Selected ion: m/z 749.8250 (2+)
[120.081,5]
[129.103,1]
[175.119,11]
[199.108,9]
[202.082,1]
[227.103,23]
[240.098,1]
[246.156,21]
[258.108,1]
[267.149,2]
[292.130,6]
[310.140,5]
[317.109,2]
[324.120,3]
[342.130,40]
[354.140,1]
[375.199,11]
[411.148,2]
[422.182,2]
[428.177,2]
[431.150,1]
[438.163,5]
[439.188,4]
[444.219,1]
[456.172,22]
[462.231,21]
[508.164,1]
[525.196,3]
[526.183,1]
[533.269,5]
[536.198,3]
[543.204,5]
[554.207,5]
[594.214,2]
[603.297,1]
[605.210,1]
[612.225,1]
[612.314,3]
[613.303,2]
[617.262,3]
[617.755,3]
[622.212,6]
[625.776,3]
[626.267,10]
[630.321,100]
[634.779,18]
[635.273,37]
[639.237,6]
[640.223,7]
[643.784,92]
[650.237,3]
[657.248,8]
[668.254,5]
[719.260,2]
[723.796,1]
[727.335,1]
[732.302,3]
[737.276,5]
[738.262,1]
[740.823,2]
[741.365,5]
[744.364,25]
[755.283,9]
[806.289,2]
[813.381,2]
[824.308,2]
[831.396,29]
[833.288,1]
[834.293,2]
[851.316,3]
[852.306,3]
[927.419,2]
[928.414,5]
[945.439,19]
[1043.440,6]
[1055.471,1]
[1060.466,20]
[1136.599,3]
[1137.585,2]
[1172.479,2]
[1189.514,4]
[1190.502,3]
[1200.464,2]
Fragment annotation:
- 175.119: y1 +R
- 246.156: y2 +A
- 375.199: y3 +E
- 462.231: y4 +S
- 533.269: y5 +A
- 630.321: y6 +P
- 744.364: y7 +N
- 831.396: y8 +S
- 945.439: y9 +N
- 1060.466: y10 +D
- 1189.514: y11 +E
- 643.784: y12++ +P
- 310.140: b3 +(-17.03)-QTP
- 554.207: b5 +ED
- 668.254: b6 +N
- 755.283: b7 +S
- 444.219: y4-H2O
- 612.314: y6-H2O
- 727.335: y7-NH3
- 813.381: y8-H2O
- 928.414: y9-NH3
- 1043.440: y10-NH3
- 1172.479: y11-NH3
- 634.779: y12-H2O++
- 635.273: y12-NH3++
- 292.130: b3-H2O
- 536.198: b5-H2O
- 650.237: b6-H2O
- 737.276: b7-H2O
- 738.262: b7-NH3
- 851.316: b8-H2O
- 852.306: b8-NH3
- 740.823: precursor-H2O++
- 199.108: int(TP)
- 202.082: int(NS)
- 227.103: int(PE)
- 317.109: int(DNS)
- 324.120: int(PED-H2O)
- 342.130: int(PED)
- 431.150: int(DNSN)
- 456.172: int(PEDN)
- 543.204: int(PEDNS)
- 657.248: int(PEDNSN)
Interpretation: (-17.03)-QTPEDNSNPASEAR
Conf.: 99%
Close rivals: n/a
Modified residues: cyclisation to pyroglutamate on the N-terminus; Error: +1.5 ppm; Share of listed intensity explained: 85%; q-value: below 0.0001

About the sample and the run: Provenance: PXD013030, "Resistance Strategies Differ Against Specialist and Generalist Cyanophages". The protein sample was treated with trypsin for digestion. Setup: Q Exactive, HCD.